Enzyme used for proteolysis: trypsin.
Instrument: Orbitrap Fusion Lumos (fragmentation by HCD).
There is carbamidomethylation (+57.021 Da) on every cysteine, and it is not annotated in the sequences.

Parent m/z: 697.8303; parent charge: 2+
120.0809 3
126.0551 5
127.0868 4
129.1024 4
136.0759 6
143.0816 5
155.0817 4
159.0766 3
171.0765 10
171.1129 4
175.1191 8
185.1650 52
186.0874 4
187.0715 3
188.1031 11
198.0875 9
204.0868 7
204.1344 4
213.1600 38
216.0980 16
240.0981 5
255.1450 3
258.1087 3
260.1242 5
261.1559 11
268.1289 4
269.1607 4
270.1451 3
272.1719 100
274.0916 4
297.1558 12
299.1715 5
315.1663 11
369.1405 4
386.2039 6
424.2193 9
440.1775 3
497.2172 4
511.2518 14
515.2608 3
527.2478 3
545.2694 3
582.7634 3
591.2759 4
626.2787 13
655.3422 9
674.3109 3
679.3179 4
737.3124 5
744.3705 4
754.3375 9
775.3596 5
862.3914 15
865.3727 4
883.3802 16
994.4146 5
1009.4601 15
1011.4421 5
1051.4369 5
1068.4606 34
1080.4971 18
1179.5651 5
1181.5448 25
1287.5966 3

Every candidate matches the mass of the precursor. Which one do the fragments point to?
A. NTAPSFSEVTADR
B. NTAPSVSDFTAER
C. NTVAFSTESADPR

Best fit: C

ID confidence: very high
Peak identities: 120.0809: immonium F, 175.1191: y1, 188.1031: a2, 198.0875: b2-18, 216.0980: b2, 255.1450: y2-17, 272.1719: y2, 297.1558: b3-18, 315.1663: b3, 386.2039: b4, 515.2608: b5-18, 545.2694: y5, 674.3109: y6, 775.3596: y7, 862.3914: y8, 1009.4601: y9, 1080.4971: y10, 1179.5651: y11